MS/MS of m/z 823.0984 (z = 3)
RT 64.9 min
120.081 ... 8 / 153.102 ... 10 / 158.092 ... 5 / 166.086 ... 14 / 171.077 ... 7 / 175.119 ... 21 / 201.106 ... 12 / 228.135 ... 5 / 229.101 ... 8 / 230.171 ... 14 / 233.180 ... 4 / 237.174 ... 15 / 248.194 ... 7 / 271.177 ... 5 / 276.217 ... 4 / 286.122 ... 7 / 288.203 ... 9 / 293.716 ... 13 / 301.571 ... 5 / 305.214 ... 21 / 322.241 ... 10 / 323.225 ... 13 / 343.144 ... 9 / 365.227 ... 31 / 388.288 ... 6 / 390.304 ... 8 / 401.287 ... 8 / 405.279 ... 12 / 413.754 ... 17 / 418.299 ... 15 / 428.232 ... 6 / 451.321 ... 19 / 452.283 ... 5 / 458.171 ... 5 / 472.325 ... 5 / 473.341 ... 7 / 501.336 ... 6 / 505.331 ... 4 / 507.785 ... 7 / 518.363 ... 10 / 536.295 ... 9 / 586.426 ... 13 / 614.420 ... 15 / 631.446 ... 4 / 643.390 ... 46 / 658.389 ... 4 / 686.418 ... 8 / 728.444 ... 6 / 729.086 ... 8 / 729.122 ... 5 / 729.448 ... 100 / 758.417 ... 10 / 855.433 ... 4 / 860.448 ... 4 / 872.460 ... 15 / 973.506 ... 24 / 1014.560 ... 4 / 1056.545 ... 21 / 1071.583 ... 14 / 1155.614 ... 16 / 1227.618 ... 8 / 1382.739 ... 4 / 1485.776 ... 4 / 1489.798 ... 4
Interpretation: (tmtpro)-M(ox)LLDPMGGIVM(ox)TNDGNAILR
Confidence: 40%
Competing matches: (tmtpro)-M(ox)LLDPM(ox)GGIVMTNDGNAILR 35%; (tmtpro)-MLLDPM(ox)GGIVM(ox)TNDGNAILR 15%
Taxon: Rattus norvegicus
Fragment matches, assuming the first: y1 (175.119), y2 (288.203), y3 (401.287), y4 (472.325), y6 (643.390), y7 (758.417), y8 (872.460), y9 (973.506), y1-NH3 (158.092), y2-NH3 (271.177), y8-NH3 (855.433), y10-CH4SO (1056.545), y11-CH4SO (1155.614), y14-CH4SO (1382.739), b2-CH4SO (501.336), b3-CH4SO (614.420), b4-CH4SO (729.448), b7-CH4SO (1014.560), b8-CH4SO (1071.583), int(GGI) (228.135), int(PMG) (286.122), int(PMGG) (343.144), intact tag (305.214)

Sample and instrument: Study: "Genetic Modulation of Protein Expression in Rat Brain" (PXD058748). The sample derives from Rattus norvegicus. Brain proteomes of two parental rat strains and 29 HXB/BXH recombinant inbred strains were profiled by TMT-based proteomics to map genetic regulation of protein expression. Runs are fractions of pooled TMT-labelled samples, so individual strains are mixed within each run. Experimental condition: material: whole brain. Digestion: trypsin. Precursors were fragmented using HCD; instrument: Orbitrap Fusion.